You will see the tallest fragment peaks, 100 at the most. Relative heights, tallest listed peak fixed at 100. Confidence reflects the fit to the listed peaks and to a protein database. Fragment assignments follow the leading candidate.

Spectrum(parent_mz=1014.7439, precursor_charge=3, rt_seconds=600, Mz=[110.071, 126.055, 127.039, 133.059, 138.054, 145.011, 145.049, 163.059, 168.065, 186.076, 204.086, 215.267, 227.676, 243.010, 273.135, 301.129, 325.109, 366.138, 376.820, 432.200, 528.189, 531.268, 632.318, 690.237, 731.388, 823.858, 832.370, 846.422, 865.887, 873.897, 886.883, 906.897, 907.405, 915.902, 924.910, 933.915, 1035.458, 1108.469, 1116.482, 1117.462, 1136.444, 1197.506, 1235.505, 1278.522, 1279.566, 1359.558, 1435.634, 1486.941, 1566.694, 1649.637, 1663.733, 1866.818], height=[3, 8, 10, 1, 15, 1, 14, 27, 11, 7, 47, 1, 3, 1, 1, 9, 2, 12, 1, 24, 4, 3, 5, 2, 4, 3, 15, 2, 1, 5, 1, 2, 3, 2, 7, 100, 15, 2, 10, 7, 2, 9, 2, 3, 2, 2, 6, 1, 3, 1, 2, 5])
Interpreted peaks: 432.20 is y3 +PC[Carbamidomethyl]R, 531.27 is y4 +V, 632.32 is y5 +T, 731.39 is y6 +V, 846.42 is y7 +D, 301.13 is b2 +HY, 273.14 is a2, 138.05 is HexNAc fragment, 168.07 is HexNAc-2H2O, 186.08 is HexNAc-H2O, 204.09 is HexNAc, 366.14 is HexHexNAc, 528.19 is Hex2HexNAc, 832.37 is Y0 2+, 933.92 is Y1 2+, 1035.46 is Y2 2+, 1116.48 is Y3 2+, 1197.51 is Y4 2+, 1278.52 is Y5 2+, 1663.73 is Y0, 1866.82 is Y1, 110.07 is immonium H
Assignment: HYTN[Glycan:HexNAc2Hex6]SSQDVTVPC[Carbamidomethyl]R
Certainty: 90%
PTMs: an N-glycan of composition HexNAc2Hex6 on N4 and carbamidomethylation on C13; Formula: C120H192N24O65S; Theoretical neutral mass: 3041.2177 Da; Precursor error: -2.6 ppm; Backbone bonds with an ion: 6 of 13; Residues whose order the peaks leave open: H1-Y2, T3-Q7, P12-R14

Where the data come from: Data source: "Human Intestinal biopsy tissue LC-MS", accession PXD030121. Sample organism: Homo sapiens. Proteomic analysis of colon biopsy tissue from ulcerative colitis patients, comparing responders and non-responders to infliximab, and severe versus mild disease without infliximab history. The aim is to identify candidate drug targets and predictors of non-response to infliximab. Conditions of this sample: material: colon biopsy tissue; clinical group: severe ulcerative colitis; treatment: none (no infliximab history). Enzyme used for proteolysis: trypsin. Tandem mass spectra were obtained on Orbitrap Exploris 480 by means of HCD fragmentation.